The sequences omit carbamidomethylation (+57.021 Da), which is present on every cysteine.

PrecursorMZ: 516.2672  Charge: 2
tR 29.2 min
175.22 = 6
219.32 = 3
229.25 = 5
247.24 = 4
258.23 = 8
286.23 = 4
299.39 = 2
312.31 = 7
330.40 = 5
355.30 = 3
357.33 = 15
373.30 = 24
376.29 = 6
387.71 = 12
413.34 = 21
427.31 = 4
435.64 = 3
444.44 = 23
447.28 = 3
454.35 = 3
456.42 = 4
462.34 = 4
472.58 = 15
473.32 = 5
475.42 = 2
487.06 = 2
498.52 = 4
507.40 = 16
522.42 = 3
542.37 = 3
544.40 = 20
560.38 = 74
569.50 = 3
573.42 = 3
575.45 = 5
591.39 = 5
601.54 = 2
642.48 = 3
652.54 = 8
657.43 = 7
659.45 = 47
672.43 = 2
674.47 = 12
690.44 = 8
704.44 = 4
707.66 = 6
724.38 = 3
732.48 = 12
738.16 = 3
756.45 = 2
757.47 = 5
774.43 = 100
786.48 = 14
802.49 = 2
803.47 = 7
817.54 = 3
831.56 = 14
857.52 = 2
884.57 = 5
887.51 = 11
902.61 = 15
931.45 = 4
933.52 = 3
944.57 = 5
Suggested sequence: SGLDVFTHR
Reliability: confident, 99%
Modified residues: none; Mass error: +0.2 ppm; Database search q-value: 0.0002
Assigned peaks: y6 (774.43), y4 (560.38), y5 (659.45), b4 (373.30), y7++ (444.44), y3 (413.34), prec-H2O++ (507.40), y6++ (387.71), y7 (887.51), b3 (258.23), y2 (312.31), y1 (175.22), y6-NH3 (757.47), a6 (591.39), y8 (944.57), b4-H2O (355.30), y5-NH3 (642.48), b5-H2O (454.35), y4-H2O (542.37), y6-H2O (756.45), b8 (857.52)

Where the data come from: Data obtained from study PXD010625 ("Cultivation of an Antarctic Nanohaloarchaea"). Conditions of this sample: run type: fraction series; organism: Candidatus Nanohaloarchaeum antarcticus with Halorubrum lacusprofundi (enrichment co-culture); material: cells (whole cell protein extract); extract: SDS-PAGE gel slice, in-gel trypsin digest; fraction: gel slice 95-175 kDa. Digestion: trypsin. Instrument | Orbitrap Fusion Lumos. Expect fragment mass errors of up to 0.5 m/z.